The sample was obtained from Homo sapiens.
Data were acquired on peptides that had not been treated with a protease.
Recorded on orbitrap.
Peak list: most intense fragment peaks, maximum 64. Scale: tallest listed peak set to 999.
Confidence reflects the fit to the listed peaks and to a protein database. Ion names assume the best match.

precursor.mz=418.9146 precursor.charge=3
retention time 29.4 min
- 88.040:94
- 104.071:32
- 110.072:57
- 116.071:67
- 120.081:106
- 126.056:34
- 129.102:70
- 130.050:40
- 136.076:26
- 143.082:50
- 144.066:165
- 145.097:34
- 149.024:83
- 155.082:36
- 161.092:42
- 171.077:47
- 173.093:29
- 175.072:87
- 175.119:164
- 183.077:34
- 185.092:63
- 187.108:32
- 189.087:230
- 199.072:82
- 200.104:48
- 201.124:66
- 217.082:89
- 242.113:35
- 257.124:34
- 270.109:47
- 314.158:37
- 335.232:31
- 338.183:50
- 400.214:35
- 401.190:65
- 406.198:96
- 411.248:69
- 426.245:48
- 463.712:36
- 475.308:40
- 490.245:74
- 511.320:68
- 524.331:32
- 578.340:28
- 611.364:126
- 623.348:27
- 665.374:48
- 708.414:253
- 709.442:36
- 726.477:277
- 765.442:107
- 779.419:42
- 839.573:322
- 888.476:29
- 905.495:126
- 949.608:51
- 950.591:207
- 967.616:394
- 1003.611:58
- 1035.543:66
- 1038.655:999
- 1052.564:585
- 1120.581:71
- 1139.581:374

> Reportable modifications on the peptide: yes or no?
No, none.

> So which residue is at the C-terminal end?
R (arginine).

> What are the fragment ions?
y9 (1038.66), y8 (967.62), y7 (839.57), y6 (726.48), a2 (189.09), y8-NH3 (950.59), y1 (175.12), a1 (88.04), b2 (217.08), b2-H2O (199.07), y9-NH3^2+ (511.32), int(AQ) (200.10), b3-H2O (270.11), int(GP) (155.08), y6-NH3 (709.44), int(TA-CO) (145.10), y5^2+ (335.23), int(TA) (173.09)

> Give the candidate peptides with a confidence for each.
DTAQIGPKRIR
Match confidence: 0.99
Also possible: -
Looks chimeric with: AGPSIVHR, charge 2, m/z 418.74; its peaks: y3 (411.25), y4 (524.33), y5 (611.36), y6 (708.41), y7 (765.44)